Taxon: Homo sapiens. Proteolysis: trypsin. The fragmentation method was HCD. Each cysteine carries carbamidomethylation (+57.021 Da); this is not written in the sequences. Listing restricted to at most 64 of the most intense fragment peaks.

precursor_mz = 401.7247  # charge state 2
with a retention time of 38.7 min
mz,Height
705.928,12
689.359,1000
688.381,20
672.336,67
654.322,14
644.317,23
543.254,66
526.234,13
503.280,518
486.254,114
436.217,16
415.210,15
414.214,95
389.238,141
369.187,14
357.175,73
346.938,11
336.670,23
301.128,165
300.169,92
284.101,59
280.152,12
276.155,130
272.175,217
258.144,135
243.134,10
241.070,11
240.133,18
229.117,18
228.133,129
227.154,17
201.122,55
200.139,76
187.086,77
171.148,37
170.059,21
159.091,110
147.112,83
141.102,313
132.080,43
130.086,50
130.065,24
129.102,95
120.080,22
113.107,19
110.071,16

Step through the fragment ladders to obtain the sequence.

For the precursor at m/z 401.7247 in charge state 2+, the neutral mass is 801.435 Da.

The y series goes from the C-terminus, and its starting value is water plus a proton (19.018):
y1 147.112: +128.094 = K
y2 276.155: +129.043 = E
y3 389.238: +113.083 = L/I
y4 503.280: +114.042 = N
y5 689.359: +186.079 = W
Step from the last y ion to MH+: 113.08 = L/I

b ladder, read from the N-terminal end, beginning with a proton (1.007):
b2 300.169: +299.162 = a gap, perhaps L/I + W
b3 414.214: +114.045 = N
What is left from the last b ion to MH+ less water: 370.22 = a gap of unknown composition

The matching sequence is IWNLEK, which has a calculated mass of 801.438 Da. Caveat: nothing in these steps tells L from I.

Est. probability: 0.99
Fragment assignments:
y1-H2O 129.10
y1-NH3 130.09
y1 147.11
immonium W 159.09
internal NL-CO 200.14
internal NL 228.13
internal LE 243.13
y2-H2O 258.14
a2 272.18
y2 276.16
b2 300.17
internal WN 301.13
y5-NH3++ 336.67
internal NLE 357.18
y3 389.24
b3 414.21
y4-NH3 486.25
y4 503.28
internal WNLE 543.25
y5-NH3 672.34
y5 689.36